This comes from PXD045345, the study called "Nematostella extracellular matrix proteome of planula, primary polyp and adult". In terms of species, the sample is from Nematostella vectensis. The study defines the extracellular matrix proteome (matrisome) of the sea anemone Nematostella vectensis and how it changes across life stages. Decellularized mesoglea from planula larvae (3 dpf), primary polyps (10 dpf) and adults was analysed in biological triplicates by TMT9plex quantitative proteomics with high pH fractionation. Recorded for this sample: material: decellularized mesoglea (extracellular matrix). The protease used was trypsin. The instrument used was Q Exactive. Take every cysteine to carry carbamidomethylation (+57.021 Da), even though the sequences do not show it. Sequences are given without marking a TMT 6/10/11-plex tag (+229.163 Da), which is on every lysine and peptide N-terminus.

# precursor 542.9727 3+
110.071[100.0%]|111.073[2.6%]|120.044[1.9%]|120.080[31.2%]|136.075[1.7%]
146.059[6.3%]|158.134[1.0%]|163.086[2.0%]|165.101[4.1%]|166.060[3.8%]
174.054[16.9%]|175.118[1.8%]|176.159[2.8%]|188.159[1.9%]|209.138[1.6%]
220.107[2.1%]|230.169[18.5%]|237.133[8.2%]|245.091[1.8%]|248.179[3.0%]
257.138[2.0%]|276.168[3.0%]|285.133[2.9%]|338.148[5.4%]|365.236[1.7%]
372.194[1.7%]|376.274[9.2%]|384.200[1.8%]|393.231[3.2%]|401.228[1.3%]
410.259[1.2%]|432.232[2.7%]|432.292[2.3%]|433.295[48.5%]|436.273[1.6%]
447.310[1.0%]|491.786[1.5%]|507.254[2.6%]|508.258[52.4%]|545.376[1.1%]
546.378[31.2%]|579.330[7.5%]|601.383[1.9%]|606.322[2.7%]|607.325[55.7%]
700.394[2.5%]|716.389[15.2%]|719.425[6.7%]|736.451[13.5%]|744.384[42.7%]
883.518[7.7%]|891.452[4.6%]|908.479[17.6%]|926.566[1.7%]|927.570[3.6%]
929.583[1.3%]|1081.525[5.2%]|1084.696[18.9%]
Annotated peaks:
376.27,y1+
433.30,y2+
546.38,y3+
736.45,y4+
883.52,y5+
393.23,b1+
508.26,b2+
607.33,b3+
744.38,b4+
891.45,b5+
1081.53,b6+
719.43,y4-NH3+
365.24,a1+
579.33,a3+
716.39,a4+
209.14,int VH-CO
237.13,int VH
257.14,int HF-CO
285.13,int HF
338.15,int FW[Trp->Kynurenin]
384.20,int VHF
110.07,imm H
120.08,imm F
136.08,imm Y
230.17,cleaved tag
111.07,imm H M+1
Proposed sequence: YDVHFW[Trp->Kynurenin]IGK
Chance of being right: 90%
Modified residues: oxidation to kynurenine on W6; Backbone bonds with an ion: 8 of 8; Residues whose order the peaks leave open: none